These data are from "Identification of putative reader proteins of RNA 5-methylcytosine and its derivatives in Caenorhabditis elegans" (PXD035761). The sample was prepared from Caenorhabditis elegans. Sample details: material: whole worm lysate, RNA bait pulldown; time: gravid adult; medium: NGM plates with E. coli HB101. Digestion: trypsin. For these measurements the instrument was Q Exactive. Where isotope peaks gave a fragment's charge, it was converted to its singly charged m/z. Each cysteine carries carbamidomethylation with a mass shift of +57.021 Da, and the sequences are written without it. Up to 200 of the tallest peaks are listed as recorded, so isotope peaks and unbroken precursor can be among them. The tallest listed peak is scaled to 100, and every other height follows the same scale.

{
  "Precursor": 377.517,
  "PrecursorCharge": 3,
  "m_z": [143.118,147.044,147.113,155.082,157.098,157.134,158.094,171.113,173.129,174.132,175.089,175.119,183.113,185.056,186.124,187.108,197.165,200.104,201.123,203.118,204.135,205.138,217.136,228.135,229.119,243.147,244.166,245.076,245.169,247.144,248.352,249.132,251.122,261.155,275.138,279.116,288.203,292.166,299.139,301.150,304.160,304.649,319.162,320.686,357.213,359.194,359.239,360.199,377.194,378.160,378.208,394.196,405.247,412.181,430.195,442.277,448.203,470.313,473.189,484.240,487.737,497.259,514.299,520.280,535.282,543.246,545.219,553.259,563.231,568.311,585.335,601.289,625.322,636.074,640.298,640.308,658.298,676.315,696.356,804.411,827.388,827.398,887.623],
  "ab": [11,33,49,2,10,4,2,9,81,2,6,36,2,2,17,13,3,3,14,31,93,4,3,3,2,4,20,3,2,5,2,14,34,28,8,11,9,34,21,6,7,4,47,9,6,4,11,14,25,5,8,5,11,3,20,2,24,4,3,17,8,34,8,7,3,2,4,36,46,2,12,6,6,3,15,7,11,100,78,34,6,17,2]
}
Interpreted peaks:
* 147.113 = y1 +K
* 204.135 = y2 +G
* 319.162 = y3 +N(deam)
* 448.203 = y4 +E
* 563.231 = y5 +D
* 676.315 = y6 +I
* 804.411 = y7 +K
* 484.240 = y8^2+ +Y
* 568.311 = b4
* 186.124 = y2-H2O
* 187.108 = y2-NH3
* 301.150 = y3-H2O
* 430.195 = y4-H2O
* 545.219 = y5-H2O
* 658.298 = y6-H2O
* 394.196 = y7-NH3^2+
* 299.139 = a2
* 357.213 = int KID
* 405.247 = int YKI
* 473.189 = int IDEN(deam)
* 520.280 = int YKID
* 205.138 = y2 isotope
Candidate peptides:
1) YYKIDEN(deam)GK	99%
Modifications: deamidation on N7
Molecular formula: C51H75N11O18
Calculated mass: 1129.5292 Da
Bonds covered: 8 of 8
Protein's organism: Caenorhabditis elegans
Observed mass: 1129.529 Da
Residues whose order the peaks leave open: none